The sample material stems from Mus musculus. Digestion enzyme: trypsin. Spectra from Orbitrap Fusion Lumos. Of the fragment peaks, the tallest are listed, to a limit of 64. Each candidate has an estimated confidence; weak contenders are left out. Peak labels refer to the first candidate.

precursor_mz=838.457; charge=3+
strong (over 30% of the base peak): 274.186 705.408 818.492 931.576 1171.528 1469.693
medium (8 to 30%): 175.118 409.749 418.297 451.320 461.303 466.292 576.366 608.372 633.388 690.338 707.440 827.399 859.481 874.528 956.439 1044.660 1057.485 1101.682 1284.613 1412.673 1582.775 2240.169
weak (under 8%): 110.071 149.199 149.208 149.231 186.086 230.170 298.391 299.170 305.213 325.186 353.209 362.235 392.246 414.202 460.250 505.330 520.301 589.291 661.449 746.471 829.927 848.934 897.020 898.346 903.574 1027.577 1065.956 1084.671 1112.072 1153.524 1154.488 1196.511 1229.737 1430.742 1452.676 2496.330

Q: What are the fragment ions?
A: 110.071 imm. H, 175.118 y1, 186.086 GQ internal, 274.186 y2, 299.170 LGQ internal, 305.213 tag ion, 414.202 y7^2, 418.297 b1, 460.250 y4, 505.330 b2, 576.366 b3, 589.291 y5, 690.338 y6, 705.408 b4, 818.492 b5, 827.399 y7, 903.574 a6, 931.576 b6, 956.439 y8, 1044.660 b7, 1057.485 y9, 1101.682 b8, 1112.072 b18-17^2, 1153.524 y10-18, 1171.528 y10, 1229.737 b9, 1284.613 y11, 1412.673 y12, 1452.676 y13-17, 1469.693 y13, 1582.775 y14, 2240.169 b18

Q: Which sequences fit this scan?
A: (+304.21)-LSAELLLGQLNTEHTEADVR
Certainty: 99%
Other possibilities: none close

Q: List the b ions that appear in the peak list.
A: b1, b2, b3, b4, b5, b6, b7, b8, b9 and b18.

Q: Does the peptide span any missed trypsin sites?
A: No missed sites.